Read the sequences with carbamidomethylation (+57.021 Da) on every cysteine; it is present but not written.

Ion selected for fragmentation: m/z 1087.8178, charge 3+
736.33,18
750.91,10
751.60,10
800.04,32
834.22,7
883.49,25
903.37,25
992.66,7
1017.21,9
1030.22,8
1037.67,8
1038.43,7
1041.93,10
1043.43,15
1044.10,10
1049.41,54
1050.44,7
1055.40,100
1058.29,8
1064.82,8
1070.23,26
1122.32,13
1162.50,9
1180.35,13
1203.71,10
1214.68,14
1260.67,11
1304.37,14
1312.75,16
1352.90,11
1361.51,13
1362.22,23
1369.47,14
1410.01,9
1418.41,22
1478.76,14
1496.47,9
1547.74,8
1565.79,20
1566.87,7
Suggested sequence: ELALLNSNNLREES[Phospho]PGPSGGGSVS[Phospho]PFNSSGK
Estimated confidence: favoured, 70%
Alternatives: ELALLNS[Phospho]NNLREESPGPSGGGSVS[Phospho]PFNSSGK - outside chance, 5%
Marked peaks for the leading candidate:
* 736.33 = y7
* 751.60 = y16^2+
* 800.04 = y17^2+
* 834.22 = y18-98^2+
* 883.49 = y18^2+
* 903.37 = y8
* 992.66 = b18-18^2+
* 1030.22 = b19^2+
* 1049.41 = b20-18^2+
* 1055.40 = precursor-98^3+
* 1064.82 = b10-18
* 1162.50 = y13-98
* 1180.35 = b23^2+
* 1203.71 = y12
* 1214.68 = b24-98^2+
* 1260.67 = y13
* 1361.51 = y26^2+
* 1369.47 = y27-98^2+
* 1418.41 = y27^2+
* 1478.76 = b13-18
* 1565.79 = b14-98

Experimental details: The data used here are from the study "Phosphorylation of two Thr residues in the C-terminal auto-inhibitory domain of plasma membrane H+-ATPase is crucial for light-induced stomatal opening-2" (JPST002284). Species: Arabidopsis thaliana. Conditions of this sample: material: guard cell protoplasts; extract: phosphopeptide enrichment (HAMMOC titania). The peptides result from digestion with trypsin. Spectra were acquired on LTQ Orbitrap. Fragments were measured at unit resolution, so match them within 0.5 m/z.